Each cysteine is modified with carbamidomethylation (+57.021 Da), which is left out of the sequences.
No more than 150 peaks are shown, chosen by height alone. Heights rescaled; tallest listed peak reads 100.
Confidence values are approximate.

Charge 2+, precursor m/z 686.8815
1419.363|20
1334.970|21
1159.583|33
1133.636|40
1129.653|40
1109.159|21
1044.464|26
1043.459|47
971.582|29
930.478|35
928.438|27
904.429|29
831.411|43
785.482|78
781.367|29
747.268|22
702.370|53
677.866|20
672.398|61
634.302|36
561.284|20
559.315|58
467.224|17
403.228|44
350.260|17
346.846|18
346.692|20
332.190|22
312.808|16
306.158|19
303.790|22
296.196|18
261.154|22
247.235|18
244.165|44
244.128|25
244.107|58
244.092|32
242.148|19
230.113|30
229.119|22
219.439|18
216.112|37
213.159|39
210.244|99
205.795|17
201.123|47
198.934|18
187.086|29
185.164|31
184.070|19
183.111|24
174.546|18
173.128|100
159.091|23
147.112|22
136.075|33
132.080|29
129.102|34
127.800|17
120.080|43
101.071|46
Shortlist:
- GWGTSVIIGVAAGGK	99%
Modified residues: none | Elemental formula: C62H101N17O18 | Calculated mass: 1371.7510 Da | Precursor error: -1.9 ppm | Matched intensity: 29% | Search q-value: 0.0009 | Neutral mass: 1371.748 Da
Marked peaks: 147.112 y_1, 261.154 y_3, 332.190 y_4, 403.228 y_5, 559.315 y_7, 672.398 y_8, 785.482 y_9, 971.582 y_11, 1129.653 y_13, 244.107 b_2, 129.102 y_1-H2O, 244.128 y_3-NH3, 216.112 a_2, 677.866 precursor-H2O^2, 242.148 int(VAA), 159.091 Imm-W
Apparently also in the isolation window: SLQDFFSSDTPK/2 at m/z 686.32, with 201.123 b_2, 244.165 y_2, 634.302 y_6, 781.367 y_7, 928.438 y_8, 1043.459 y_9

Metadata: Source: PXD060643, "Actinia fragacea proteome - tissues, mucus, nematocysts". The sample originates from Actinia fragacea. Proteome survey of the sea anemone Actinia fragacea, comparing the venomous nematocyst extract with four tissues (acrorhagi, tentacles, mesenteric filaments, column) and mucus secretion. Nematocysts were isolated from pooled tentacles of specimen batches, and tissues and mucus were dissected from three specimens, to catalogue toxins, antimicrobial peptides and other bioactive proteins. Recorded for this sample: extract: SDT buffer protein extract, trypsin digest. Digested with trypsin. Spectra from Q Exactive HF, fragmentation method HCD.